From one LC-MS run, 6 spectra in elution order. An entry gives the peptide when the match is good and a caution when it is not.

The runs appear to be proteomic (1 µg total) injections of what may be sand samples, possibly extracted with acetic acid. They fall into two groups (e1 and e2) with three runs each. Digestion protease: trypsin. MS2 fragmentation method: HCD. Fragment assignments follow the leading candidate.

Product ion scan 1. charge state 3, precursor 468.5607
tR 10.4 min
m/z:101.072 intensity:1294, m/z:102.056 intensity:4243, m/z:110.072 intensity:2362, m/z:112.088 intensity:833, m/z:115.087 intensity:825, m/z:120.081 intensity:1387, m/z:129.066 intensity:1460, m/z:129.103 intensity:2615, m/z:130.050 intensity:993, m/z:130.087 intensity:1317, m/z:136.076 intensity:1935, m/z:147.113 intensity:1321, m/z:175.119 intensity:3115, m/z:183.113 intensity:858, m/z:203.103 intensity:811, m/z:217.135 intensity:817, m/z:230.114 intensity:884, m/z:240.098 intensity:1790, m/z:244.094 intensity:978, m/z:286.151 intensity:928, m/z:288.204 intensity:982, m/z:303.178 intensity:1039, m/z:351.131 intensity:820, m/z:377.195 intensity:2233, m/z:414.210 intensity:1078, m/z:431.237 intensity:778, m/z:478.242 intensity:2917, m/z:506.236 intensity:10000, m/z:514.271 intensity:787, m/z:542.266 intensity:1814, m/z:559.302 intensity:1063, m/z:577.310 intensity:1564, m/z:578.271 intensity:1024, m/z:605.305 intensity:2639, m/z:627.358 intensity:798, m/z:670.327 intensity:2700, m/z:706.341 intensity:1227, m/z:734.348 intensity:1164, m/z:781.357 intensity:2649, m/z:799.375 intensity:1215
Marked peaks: none
Best candidate: no peptide assigned

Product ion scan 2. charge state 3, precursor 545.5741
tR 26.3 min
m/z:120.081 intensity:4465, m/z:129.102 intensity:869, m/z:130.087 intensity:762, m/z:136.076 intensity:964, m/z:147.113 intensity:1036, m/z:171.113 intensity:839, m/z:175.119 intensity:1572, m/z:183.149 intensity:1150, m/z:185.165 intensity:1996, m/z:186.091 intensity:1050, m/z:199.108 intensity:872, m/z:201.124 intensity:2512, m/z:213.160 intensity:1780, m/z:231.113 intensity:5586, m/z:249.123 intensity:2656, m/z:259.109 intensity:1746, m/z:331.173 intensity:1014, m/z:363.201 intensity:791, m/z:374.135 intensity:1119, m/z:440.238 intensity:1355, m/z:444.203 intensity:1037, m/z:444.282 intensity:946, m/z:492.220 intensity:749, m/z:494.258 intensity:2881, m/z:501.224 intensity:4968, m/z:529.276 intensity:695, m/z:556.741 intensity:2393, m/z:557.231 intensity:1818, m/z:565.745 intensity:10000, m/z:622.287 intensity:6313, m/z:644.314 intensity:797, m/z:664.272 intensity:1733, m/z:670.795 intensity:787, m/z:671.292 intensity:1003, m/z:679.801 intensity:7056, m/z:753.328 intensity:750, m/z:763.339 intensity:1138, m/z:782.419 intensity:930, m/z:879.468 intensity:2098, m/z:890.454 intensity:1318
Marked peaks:
- imm. F, 120.08
- y1, 175.12
- a2, 249.12
- b2-H2O, 259.11
- y5²⁺, 331.17
- b3-H2O, 374.14
- y7²⁺, 444.20
- y8-H2O²⁺, 492.22
- y8²⁺, 501.22
- y9-H2O²⁺, 556.74
- y9-NH3²⁺, 557.23
- y9²⁺, 565.75
- y10²⁺, 622.29
- y5-NH3, 644.31
- y11-H2O²⁺, 670.80
- y11-NH3²⁺, 671.29
- y11²⁺, 679.80
- y12²⁺, 753.33
Best candidate: EFDLENN[Ammonia-loss]ESENRR
Confidence: 0.55
Alternatives: EFDLENNESEN[Ammonia-loss]RR - 0.10; EFDLEN[Ammonia-loss]NESENRR - 0.05; something unlisted - 0.30
These differ only in where the modification sits.

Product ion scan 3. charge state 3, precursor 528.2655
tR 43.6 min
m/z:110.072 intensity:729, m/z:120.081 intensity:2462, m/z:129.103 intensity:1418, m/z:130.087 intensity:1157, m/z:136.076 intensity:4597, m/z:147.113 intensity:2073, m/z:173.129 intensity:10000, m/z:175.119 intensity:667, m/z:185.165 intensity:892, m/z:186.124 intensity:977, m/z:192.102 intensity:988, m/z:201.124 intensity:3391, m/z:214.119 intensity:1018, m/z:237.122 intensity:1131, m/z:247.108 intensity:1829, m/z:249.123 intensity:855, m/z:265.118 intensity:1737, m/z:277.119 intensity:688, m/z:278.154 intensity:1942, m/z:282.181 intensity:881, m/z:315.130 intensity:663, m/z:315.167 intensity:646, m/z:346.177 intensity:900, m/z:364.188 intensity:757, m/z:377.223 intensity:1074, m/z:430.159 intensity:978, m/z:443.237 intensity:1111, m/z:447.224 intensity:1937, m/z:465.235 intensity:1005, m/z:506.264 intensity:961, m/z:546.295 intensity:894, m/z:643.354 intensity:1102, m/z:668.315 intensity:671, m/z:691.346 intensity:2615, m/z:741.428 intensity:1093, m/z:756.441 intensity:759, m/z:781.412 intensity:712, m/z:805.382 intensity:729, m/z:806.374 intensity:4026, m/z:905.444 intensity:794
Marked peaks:
- y1-H2O, 129.10
- y1-NH3, 130.09
- imm. Y, 136.08
- y1, 147.11
- a2, 173.13
- int(VN-CO), 186.12
- b2, 201.12
- int(VN), 214.12
- int(YT-CO), 237.12
- int(YT-H2O), 247.11
- int(YT), 265.12
- y2, 278.15
- int(GQE), 315.13
- int(TVN), 315.17
- y6²⁺, 346.18
- b3, 364.19
- y3, 377.22
- int(N[Deamidated]GQE), 430.16
- b4-H2O, 447.22
- b4, 465.24
- y4, 506.26
- b5-H2O, 546.30
- y6, 691.35
- y7, 806.37
- y8, 905.44
Best candidate: SLYTVNVN[Deamidated]GQEVMK
Confidence: 0.99
Error: +2.4 ppm; Bond coverage: 10 of 13; Stretches of unproven order: S1-L2, V5-N6, G9-Q10

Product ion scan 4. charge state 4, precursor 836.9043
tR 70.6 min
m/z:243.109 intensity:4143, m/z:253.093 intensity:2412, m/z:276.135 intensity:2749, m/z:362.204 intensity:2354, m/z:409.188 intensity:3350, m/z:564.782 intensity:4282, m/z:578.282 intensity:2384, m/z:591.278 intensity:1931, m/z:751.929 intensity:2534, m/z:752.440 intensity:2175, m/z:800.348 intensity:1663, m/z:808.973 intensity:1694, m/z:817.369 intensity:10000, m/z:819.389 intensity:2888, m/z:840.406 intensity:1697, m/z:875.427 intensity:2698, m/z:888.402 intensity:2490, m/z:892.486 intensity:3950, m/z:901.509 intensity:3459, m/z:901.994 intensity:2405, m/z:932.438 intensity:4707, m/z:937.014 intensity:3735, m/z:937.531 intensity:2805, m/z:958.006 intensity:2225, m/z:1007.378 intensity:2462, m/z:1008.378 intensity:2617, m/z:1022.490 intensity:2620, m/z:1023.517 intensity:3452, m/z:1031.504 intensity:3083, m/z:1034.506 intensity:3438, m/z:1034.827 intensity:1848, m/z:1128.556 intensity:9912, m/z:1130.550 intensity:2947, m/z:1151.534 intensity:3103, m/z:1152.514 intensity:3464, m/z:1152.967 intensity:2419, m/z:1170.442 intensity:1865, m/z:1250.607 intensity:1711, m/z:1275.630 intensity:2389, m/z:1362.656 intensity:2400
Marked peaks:
- b2, 243.11
- y4, 362.20
- y11²⁺, 564.78
- y6, 578.28
- y10, 1031.50
- y27³⁺, 1034.51
- y11, 1128.56
- y12, 1275.63
- y13, 1362.66
Best candidate: NQFQELYHNNIAQMLHSFPPDQLTDSGAK picked at isotope +1
Confidence: 0.85
Alternatives: something unlisted - 0.15
Bond coverage: 7 of 28; Stretches of unproven order: N1-Q2, F3-H16, P20-L23, T24-D25, S26-K29

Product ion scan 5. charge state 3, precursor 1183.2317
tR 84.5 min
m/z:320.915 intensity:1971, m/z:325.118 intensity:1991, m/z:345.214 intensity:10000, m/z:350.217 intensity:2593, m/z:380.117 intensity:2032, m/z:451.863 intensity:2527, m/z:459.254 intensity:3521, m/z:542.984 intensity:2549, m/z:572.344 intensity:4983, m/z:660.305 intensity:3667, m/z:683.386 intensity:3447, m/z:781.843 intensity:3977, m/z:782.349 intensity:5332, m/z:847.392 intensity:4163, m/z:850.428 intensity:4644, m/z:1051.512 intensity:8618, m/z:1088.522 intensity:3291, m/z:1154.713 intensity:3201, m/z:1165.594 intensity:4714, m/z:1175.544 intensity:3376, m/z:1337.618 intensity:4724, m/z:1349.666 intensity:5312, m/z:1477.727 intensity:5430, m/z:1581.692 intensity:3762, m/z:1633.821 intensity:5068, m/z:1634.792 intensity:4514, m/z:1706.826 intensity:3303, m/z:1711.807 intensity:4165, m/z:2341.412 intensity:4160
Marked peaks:
- y3, 345.21
- b3, 350.22
- y4, 459.25
- y5, 572.34
- b12-H2O²⁺, 660.31
- b6, 683.39
- b16-H2O²⁺, 847.39
- y7, 850.43
- y9, 1051.51
- b12, 1337.62
- y12, 1349.67
- y13, 1477.73
- y15, 1633.82
- b16, 1711.81
Best candidate: HVLFSVSDSDSYSSSLMAGVQNAINSYDLNPTK picked at isotope +1
Confidence: 0.90
Bond coverage: 12 of 32; Stretches of unproven order: H1-L3, F4-V6, S7-Y12, S13-L16, M17-A18, G19-V20, N22-I24, N25-S26, Y27-D28, P31-K33

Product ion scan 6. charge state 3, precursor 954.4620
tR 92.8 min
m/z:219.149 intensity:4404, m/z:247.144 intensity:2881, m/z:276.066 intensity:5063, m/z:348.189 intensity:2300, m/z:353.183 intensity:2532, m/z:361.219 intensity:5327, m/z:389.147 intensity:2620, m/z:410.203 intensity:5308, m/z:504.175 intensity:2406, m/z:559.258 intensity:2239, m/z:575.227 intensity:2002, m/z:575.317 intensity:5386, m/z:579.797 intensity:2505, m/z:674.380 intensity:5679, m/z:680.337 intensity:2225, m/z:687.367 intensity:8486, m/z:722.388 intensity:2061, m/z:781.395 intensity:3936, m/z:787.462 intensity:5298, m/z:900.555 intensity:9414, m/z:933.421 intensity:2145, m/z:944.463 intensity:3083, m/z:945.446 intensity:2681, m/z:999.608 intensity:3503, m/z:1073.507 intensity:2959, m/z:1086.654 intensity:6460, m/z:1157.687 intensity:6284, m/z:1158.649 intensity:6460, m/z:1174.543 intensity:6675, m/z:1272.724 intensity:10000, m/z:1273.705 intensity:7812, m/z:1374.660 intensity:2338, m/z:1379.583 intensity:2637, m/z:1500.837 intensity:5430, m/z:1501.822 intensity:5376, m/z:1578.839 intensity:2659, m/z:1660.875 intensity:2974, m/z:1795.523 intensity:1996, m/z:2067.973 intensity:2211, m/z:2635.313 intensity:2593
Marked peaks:
- y5, 680.34
- y6, 781.40
- y7, 944.46
- y8, 1073.51
- y9, 1174.54
- y11, 1374.66
Best candidate: GTATDIAVLN[Deamidated]ASIEETVTEYTYDNLR picked at isotope +1
Confidence: 0.55
Alternatives: GTATDIAVLNASIEETVTEYTYDNLR picked at isotope +2 - 0.05; something unlisted - 0.40
The 1 Da shift has two readings: isotope or deamidation.